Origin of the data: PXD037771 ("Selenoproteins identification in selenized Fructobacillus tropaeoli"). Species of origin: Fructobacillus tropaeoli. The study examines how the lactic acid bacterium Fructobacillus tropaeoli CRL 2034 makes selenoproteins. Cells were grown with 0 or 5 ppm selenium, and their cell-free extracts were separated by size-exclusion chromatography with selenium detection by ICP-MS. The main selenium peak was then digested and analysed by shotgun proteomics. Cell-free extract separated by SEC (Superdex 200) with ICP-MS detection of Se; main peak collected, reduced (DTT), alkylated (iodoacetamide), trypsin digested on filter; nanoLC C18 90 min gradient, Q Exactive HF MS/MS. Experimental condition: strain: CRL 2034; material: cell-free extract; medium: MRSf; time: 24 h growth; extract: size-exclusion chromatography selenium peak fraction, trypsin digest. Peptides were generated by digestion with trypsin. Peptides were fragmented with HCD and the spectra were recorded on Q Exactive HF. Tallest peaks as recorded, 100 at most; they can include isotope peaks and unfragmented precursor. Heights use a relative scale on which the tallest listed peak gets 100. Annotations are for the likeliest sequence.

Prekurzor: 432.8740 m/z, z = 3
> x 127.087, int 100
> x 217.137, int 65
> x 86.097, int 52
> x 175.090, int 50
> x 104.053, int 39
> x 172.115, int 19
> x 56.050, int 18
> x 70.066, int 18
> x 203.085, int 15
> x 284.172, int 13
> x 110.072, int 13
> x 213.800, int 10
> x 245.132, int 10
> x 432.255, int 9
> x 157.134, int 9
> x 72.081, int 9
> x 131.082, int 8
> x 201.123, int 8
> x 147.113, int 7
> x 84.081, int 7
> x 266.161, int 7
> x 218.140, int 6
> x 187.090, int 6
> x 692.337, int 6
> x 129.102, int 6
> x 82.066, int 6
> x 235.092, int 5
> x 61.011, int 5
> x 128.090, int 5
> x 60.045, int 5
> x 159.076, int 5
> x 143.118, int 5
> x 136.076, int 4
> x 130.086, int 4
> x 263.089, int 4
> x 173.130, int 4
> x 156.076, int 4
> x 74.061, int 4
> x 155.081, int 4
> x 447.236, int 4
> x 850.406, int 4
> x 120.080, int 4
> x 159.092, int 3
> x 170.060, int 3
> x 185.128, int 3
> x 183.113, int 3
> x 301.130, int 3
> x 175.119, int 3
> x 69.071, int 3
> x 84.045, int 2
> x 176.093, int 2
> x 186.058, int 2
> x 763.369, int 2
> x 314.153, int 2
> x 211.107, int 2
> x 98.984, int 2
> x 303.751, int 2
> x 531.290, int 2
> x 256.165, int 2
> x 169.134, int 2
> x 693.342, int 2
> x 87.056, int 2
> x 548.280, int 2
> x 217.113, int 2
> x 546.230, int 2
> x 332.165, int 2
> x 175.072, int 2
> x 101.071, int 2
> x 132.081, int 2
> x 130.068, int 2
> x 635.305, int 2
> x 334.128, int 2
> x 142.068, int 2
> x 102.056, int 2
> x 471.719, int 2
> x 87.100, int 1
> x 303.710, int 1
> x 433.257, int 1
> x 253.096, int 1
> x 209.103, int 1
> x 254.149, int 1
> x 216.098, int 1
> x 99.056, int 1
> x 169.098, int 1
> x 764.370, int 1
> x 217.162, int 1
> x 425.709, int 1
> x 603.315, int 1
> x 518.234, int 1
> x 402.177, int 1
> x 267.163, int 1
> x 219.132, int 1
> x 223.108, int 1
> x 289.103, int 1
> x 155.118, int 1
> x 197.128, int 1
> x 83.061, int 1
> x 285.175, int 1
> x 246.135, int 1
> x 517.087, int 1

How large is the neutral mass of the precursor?
1295.600 Da, obtained as 3 × (m/z − 1.00728).

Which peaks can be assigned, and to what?
* 86.10 = imm L/I
* 175.09 = a2
* 104.05 = imm M
* 203.09 = b2
* 284.17 = y2
* 110.07 = imm H
* 147.11 = y1
* 84.08 = imm K-17
* 266.16 = y2-18
* 692.34 = y6
* 129.10 = y1-18
* 60.05 = imm S
* 136.08 = imm Y
* 130.09 = y1-17
* 74.06 = y1^2
* 447.24 = y3
* 850.41 = y8
* 176.09 = a2 13C
* 763.37 = y7
* 314.15 = internal MIS-18
* 693.34 = y6 13C
* 548.28 = y4
* 332.17 = internal MIS
* 635.31 = y5
* 334.13 = b3
* 87.10 = imm L/I 13C
* 216.10 = internal SAG
* 764.37 = y7 13C
* 425.71 = y8^2
* 402.18 = internal TYH
* 267.16 = y2-18 13C
* 285.18 = y2 13C

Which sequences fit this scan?
AMMISAGSTYHK [high]

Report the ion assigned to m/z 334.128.
You are looking at b3 at m/z 334.128, which corresponds to the first 3 residues (AMM), charge 1+.

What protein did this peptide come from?
Ribosomal RNA large subunit methyltransferase H (rlmH, A0A3F3HAW4), residues 148 to 159.